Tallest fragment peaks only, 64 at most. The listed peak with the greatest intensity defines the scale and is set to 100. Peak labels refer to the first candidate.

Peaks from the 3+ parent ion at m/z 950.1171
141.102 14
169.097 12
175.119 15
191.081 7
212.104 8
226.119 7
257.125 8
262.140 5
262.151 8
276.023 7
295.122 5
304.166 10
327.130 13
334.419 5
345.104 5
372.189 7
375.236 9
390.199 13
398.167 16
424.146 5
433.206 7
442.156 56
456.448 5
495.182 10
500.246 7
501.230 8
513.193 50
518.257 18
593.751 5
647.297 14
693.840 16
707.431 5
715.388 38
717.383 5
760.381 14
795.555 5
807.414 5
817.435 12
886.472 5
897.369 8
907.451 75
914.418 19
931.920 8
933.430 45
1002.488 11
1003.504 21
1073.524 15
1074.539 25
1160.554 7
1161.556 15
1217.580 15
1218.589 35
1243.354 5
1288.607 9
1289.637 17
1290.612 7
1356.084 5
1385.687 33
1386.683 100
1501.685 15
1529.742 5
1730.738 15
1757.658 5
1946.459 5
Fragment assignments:
- 175.119: y1
- 262.151: y2
- 375.236: y3
- 715.388: y6
- 1002.488: y9
- 1073.524: y10
- 1160.554: y11
- 1217.580: y12
- 1288.607: y13
- 1385.687: y14
Possible peptides:
* [Acetyl]-ALGDLEGPRAPGGDDPAGSAGETPGWLSR - 90%
Formula: C121H186N36O44 | Calculated mass: 2847.3424 Da | Precursor mass error: -4.5 ppm | Intensity explained: 16% | Protein: MFS-type transporter SLC18B1 (SLC18B1, Q6NT16) | Species: Homo sapiens | Measured neutral mass: 2847.329 Da | Residues the ladder does not order: A1-D15, G21-T23, P24-W26

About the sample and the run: Material from Homo sapiens was analysed. Recorded for this sample: clinical group: histologically normal; time: adult; material: spinal cord; extract: basic reversed-phase peptide fractionation; method: basic reversed-phase fractionation, LTQ Orbitrap Elite; fraction: 03. Fragmentation type: HCD.